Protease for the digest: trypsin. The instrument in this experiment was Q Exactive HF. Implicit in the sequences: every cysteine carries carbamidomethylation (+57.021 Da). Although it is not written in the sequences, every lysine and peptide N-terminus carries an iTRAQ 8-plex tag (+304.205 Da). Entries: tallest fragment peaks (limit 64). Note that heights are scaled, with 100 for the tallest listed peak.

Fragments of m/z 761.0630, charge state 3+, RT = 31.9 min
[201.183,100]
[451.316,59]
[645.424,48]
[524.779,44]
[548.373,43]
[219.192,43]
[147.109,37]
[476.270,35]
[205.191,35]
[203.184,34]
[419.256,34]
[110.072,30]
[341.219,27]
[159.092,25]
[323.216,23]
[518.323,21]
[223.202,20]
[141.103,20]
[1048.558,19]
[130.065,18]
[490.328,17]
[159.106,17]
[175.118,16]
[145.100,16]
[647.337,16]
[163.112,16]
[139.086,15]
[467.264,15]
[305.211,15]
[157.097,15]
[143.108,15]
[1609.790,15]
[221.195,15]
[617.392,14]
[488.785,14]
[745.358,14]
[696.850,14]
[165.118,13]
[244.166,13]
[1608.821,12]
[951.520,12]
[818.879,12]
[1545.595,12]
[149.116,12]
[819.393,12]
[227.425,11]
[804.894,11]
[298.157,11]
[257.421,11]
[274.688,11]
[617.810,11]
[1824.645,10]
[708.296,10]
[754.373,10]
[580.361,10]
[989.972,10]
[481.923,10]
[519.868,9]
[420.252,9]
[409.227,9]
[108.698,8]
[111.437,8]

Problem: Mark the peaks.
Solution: 159.092 = imm(W), 274.688 = y2²⁺, 305.211 = tag ion, 323.216 = y3²⁺, 419.256 = b1, 451.316 = y1, 467.264 = b5²⁺, 490.328 = a2, 518.323 = b2, 524.779 = b6²⁺, 548.373 = y2, 617.392 = b3, 617.810 = b8²⁺, 645.424 = y3, 745.358 = b10-H2O²⁺, 754.373 = b10²⁺, 818.879 = b11²⁺, 1048.558 = b6

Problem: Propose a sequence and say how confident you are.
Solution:
- NVVCRN(deam)GEWSEPPK	99%

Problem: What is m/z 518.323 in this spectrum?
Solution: Ion: b2. m/z: 518.323. Corresponds to the first 2 residues (NV), charge 1+.

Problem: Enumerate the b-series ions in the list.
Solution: b1, b2, b3, b5, b6, b8, b10 and b11.

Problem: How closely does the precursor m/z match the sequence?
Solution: The theoretical m/z is 761.0667, which gives an error of -4.8 ppm.